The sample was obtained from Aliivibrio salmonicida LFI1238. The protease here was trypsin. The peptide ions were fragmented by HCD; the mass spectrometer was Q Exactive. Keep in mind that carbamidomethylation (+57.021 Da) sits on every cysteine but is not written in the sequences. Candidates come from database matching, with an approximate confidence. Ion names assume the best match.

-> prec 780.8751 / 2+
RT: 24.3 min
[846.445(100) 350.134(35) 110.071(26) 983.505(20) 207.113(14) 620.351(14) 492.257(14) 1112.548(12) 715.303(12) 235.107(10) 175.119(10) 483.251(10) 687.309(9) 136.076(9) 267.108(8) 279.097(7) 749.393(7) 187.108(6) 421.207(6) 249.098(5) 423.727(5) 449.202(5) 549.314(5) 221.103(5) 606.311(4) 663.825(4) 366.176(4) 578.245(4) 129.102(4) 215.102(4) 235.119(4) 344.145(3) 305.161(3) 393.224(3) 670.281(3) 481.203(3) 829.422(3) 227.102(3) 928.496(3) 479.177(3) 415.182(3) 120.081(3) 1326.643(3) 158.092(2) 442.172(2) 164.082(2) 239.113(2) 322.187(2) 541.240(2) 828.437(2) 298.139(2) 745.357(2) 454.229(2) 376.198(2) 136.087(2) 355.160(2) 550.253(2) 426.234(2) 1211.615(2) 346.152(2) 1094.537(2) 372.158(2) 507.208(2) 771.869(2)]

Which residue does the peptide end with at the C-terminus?
That is arginine (R).

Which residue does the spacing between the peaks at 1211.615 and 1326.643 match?
Gap of 115.028 observed, consistent with residue mass 115.027 for aspartate (D).

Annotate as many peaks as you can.
175.119 [y1 +R], 322.187 [y2 +F], 393.224 [y3 +A], 549.314 [y5 +GV], 620.351 [y6 +A], 749.393 [y7 +E], 846.445 [y8 +P], 423.727 [y8^2+], 983.505 [y9 +H], 492.257 [y9^2+], 1112.548 [y10 +E], 1211.615 [y11 +V], 606.311 [y11^2+], 1326.643 [y12 +D], 663.825 [y12^2+], 745.357 [y13^2+ +Y], 235.107 [b2 +AY], 350.134 [b3 +D], 449.202 [b4 +V], 578.245 [b5 +E], 715.303 [b6 +H], 158.092 [y1-17], 305.161 [y2-17], 376.198 [y3-17], 828.437 [y8-18], 829.422 [y8-17], 483.251 [y9-18^2+], 1094.537 [y10-18], 207.113 [a2], 421.207 [a4], 550.253 [a5], 687.309 [a6], 771.869 [prec-18^2+], 187.108 [int(DV-28)], 215.102 [int(DV)], 227.102 [int(PE)], 235.119 [int(HP)], 239.113 [int(EH-28)], 249.098 [int(EH-18)], 267.108 [int(EH)], 279.097 [int(YD)], 298.139 [int(PEA)], 344.145 [int(DVE)], 355.160 [int(PEAG)], 366.176 [int(VEH)], 454.229 [int(PEAGV)], 481.203 [int(DVEH)], 507.208 [int(YDVE)], 110.071 [imm(H)], 120.081 [imm(F)], 136.076 [imm(Y)]

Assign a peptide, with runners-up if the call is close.
AYDVEHPEAGVAFR (prob. 99%)

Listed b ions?
b2, b3, b4, b5 and b6.

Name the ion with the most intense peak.
The m/z 846.445 peak is y8, meaning the last 8 residues (PEAGVAFR), charge 1+.

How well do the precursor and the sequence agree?
m/z (calc) = 780.8757; error = -0.8 ppm.